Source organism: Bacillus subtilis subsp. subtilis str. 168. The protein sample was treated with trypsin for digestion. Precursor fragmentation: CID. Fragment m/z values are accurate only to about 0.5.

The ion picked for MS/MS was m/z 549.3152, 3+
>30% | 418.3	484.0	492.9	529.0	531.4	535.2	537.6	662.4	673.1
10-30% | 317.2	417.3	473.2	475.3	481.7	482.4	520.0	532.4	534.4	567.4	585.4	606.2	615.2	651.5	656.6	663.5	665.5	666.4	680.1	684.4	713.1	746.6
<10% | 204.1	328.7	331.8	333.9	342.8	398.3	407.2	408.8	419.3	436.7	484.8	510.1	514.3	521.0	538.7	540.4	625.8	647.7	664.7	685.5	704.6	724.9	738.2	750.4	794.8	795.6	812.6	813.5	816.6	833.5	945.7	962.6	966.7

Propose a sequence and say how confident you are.
ELRSVVEK[Carbamyl]MITLGK
Estimated confidence: 90%
Competing matches: none in contention

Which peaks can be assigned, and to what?
204.1 y2; 317.2 y3; 331.8 y6 2+; 342.8 b6 2+; 398.3 b7-H2O 2+; 407.2 b7 2+; 417.3 y7 2+; 418.3 y4; 419.3 y4 M+1; 481.7 y8 2+ or b12 3+; 484.0 b8-H2O 2+; 492.9 b8 2+; 514.3 y5-NH3; 531.4 y5; 532.4 y5 M+1; 567.4 b5-H2O; 585.4 b5; 615.2 b10 2+; 662.4 y6; 663.5 y6 M+1; 665.5 b11 2+; 666.4 b6-H2O; 684.4 b6; 685.5 b6 M+1; 713.1 b12-H2O 2+; 813.5 b7; 833.5 y7; 962.6 y8